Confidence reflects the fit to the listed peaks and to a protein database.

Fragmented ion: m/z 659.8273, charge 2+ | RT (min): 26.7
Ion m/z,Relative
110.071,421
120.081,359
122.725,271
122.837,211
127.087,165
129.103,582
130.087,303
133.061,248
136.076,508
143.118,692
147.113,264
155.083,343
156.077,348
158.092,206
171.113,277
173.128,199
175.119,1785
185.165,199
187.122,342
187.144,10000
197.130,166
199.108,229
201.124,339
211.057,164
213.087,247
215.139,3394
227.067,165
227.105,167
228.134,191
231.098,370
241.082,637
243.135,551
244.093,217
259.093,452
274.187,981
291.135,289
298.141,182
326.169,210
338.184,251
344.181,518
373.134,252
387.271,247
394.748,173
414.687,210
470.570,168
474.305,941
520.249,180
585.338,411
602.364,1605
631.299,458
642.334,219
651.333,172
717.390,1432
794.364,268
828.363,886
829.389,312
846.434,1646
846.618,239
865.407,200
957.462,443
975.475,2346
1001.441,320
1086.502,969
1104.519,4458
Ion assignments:
- y1-NH3, 158.092
- int. SI-CO, 173.128
- y1, 175.119
- a2, 187.144
- b2-H2O, 197.130
- int. SI, 201.124
- b2, 215.139
- int. EE-CO, 231.098
- int. EE-H2O, 241.082
- int. LE, 243.135
- int. DQ, 244.093
- int. EE, 259.093
- y2, 274.187
- b3-H2O, 326.169
- b3, 344.181
- int. EDQ, 373.134
- y3, 387.271
- y4, 474.305
- y5-NH3, 585.338
- y5, 602.364
- y6, 717.390
- y7, 846.434
- y8-H2O, 957.462
- y8, 975.475
- y9-H2O, 1086.502
- y9, 1104.519
Best match: TLEEEDQSIVR
Posterior probability: 0.99
PTMs: none | Theoretical neutral mass: 1317.6412 Da | Precursor error: -0.9 ppm | Intensity explained: 76% | From protein: Nestin (NES, P48681) | Protein's organism: Homo sapiens | Precursor neutral mass: 1317.640 Da

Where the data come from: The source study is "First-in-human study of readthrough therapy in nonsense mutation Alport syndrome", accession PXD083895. Biological source: Homo sapiens. Sample conditions: material: laser-microdissected glomeruli from FFPE kidney biopsy. Protease: trypsin. MS instrument: Orbitrap Fusion Lumos | fragmentation: HCD.